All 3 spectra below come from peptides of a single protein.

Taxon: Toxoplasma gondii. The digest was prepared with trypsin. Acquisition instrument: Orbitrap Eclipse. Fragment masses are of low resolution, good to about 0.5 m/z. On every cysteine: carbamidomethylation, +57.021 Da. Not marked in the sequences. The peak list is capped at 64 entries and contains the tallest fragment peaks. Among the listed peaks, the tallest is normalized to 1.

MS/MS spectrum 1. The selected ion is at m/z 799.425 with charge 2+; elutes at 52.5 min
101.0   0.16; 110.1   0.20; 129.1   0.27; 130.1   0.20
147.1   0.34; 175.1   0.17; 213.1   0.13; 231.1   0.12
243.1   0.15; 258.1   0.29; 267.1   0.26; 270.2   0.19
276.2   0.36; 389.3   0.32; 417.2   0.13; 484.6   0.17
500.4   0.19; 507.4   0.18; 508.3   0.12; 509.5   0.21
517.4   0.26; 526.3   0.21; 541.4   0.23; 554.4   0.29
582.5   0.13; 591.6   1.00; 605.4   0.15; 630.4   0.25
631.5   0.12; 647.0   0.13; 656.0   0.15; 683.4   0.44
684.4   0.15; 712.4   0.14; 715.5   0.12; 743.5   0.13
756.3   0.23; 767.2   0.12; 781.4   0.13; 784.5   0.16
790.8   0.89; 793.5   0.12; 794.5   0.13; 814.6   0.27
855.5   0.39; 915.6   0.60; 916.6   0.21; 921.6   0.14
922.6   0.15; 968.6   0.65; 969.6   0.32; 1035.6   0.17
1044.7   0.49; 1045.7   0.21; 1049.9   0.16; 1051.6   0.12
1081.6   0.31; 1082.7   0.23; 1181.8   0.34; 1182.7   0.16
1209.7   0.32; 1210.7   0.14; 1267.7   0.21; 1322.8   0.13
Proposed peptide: SSLEHETALLQIEK, 0.99
Peak identities:
- y2 +EK, 276.2
- y3 +I, 389.3
- y4 +Q, 517.4
- y5 +L, 630.4
- y6 +L, 743.5
- y7 +A, 814.6
- y8 +T, 915.6
- y9 +E, 1044.7
- y10 +H, 1181.8
- y10++, 591.6
- y11++ +E, 656.0
- y12++ +L, 712.4
- y13++ +S, 756.3
- b2 +SS, 175.1
- b4 +LE, 417.2
- b5 +H, 554.4
- b6 +E, 683.4
- b7 +T, 784.5
- b8 +A, 855.5
- b9 +L, 968.6
- b10 +L, 1081.6
- b10++, 541.4
- b11 +Q, 1209.7
- b11++, 605.4
- b12 +I, 1322.8
- y1-H2O, 129.1
- y4-NH3, 500.4
- b3-H2O, 270.2
- a5, 526.3
- a2 or y1, 147.1
- precursor-H2O++, 790.8
- H immonium, 110.1
- y5 13C, 631.5
- b6 13C, 684.4
- y8 13C, 916.6
- b9 13C, 969.6
- y9 13C, 1045.7
- b10 13C, 1082.7
- y10 13C, 1182.7
- b11 13C, 1210.7

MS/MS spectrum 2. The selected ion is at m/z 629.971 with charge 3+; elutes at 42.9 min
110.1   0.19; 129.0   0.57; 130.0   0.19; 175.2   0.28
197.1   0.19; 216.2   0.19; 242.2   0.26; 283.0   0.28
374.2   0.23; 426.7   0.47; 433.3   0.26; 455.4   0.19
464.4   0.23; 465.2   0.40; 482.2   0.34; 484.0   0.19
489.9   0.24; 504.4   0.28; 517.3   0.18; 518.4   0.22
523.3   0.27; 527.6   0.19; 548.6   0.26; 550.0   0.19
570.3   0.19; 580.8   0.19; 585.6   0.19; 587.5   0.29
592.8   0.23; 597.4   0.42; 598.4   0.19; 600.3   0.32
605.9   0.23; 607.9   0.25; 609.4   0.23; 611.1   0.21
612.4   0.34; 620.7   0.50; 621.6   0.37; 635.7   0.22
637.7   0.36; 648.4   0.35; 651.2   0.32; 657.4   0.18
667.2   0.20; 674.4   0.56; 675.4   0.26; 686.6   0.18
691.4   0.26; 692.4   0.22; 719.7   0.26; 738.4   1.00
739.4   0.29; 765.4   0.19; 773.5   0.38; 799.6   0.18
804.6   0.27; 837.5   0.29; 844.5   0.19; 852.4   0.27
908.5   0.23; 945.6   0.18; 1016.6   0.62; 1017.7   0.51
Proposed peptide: QAPNAPSVSQAVSM(+15.99)ASGNR, 0.99
Peak identities:
- y1 +R, 175.2
- y4 +SGN, 433.3
- y5 +A, 504.4
- y6 +M(+15.99), 651.2
- y7 +S, 738.4
- y8 +V, 837.5
- y9 +A, 908.5
- b5, 482.2
- b8 +PSV, 765.4
- b9 +S, 852.4
- b9++, 426.7
- b5-H2O, 464.4
- b7-H2O, 648.4
- b11-H2O++, 517.3

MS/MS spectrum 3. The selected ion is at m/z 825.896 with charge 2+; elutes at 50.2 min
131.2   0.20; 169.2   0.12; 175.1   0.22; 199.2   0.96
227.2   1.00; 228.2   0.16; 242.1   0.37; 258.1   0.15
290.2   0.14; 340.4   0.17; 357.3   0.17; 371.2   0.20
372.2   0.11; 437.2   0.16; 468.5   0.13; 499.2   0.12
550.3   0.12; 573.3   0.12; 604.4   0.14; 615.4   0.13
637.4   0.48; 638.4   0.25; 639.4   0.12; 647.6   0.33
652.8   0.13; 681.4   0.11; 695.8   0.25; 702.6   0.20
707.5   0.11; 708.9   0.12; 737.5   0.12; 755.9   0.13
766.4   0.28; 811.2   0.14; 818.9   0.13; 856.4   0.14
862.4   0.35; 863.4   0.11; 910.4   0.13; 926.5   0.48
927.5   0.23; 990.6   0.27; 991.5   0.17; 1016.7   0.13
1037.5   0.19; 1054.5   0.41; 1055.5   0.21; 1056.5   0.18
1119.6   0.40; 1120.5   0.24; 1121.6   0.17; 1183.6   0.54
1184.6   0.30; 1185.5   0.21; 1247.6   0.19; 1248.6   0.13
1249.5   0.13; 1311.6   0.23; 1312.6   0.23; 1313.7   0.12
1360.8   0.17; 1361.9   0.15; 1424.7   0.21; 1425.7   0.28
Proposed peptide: LILQEQCESLM(+15.99)DR, 0.99
Peak identities:
- y1 +R, 175.1
- y2 +D, 290.2
- y3 +M(+15.99), 437.2
- y4 +L, 550.3
- y5 +S, 637.4
- y6 +E, 766.4
- y7 +C, 926.5
- y8 +Q, 1054.5
- y9 +E, 1183.6
- y10 +Q, 1311.6
- y11 +L, 1424.7
- b2 +LI, 227.2
- b3 +L, 340.4
- b4 +Q, 468.5
- y8-NH3, 1037.5
- y10-H2O++, 647.6
- b6-H2O, 707.5
- a2, 199.2
- y5 13C, 638.4
- y7 13C, 927.5
- y8 13C, 1055.5
- y9 13C, 1184.6
- y10 13C, 1312.6

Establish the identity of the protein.
PH domain-containing protein (TGME49_208340, S8GKP6).

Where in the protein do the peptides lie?
QAPNAPSVSQAVSMASGNR (54-72), LILQEQCESLMDR (670-682), SSLEHETALLQIEK (800-813).

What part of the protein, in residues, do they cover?
Covered residues: 46/1285 (4%).